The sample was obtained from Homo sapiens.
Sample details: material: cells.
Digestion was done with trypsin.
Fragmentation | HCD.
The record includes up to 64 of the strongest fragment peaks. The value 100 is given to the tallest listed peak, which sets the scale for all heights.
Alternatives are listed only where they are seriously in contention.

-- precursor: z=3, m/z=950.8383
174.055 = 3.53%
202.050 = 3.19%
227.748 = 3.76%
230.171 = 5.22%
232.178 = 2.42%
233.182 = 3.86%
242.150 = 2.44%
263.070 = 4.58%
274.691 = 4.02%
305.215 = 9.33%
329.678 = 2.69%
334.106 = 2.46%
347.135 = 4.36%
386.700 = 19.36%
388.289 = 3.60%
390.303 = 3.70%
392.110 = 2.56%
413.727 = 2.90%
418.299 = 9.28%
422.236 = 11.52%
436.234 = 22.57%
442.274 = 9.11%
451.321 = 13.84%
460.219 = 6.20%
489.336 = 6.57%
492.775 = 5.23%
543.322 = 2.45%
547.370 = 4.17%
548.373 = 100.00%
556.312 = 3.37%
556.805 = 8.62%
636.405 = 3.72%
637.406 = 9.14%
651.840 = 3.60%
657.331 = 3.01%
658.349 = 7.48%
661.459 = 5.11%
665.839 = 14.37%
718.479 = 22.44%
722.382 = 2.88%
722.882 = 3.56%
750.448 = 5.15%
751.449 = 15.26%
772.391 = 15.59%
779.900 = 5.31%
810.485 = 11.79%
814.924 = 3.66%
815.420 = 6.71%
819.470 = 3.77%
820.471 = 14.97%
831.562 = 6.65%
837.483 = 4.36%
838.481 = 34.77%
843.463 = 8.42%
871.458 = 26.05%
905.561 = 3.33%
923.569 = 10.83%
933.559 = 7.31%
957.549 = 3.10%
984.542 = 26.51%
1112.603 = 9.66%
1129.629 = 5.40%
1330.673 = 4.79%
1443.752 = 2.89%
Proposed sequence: [TMTpro]-HTDNVIQW[Dioxidation]LNAM[Oxidation]DEIGLPK[TMTpro]
Assignment confidence: highly likely, 90%
Mods: a TMTpro tag on the N-terminus, dioxidation on W8, oxidation on M12 and a TMTpro tag on K19
Error: +1.8 ppm
Protein match: Ras GTPase-activating-like protein IQGAP1 (IQGAP1, P46940)
Protein positions: 112-130
Taxon: Homo sapiens
Order not fixed by the main ion series: N10-A11, M12-E14
Assigned peaks:
- y2, 548.37
- b6, 984.54
- b5, 871.46
- b5 2+, 436.23
- y4, 718.48
- b4 2+, 386.70
- b4, 772.39
- b8 2+, 665.84
- y1, 451.32
- b7, 1112.60
- intact tag, 305.22
- b1, 442.27
- b7 2+, 556.81
- a5, 843.46
- b3, 658.35
- b11 2+ M+1, 815.42
- y5, 831.56
- int(IQW[Dioxidation]), 460.22
- b6 2+, 492.78
- y3, 661.46
- b8, 1330.67
- int(M[Oxidation]D), 263.07
- int(QW[Dioxidation]), 347.14
- y2 2+, 274.69
- b11 2+, 814.92
- b9 2+ M+1, 722.88
- b8-NH3 2+, 657.33
- b9, 1443.75
- b9 2+, 722.38
- b3 2+, 329.68
- int(M[Oxidation]DE), 392.11
- int(AM[Oxidation]D), 334.11
- b2, 543.32
- int(IQ), 242.15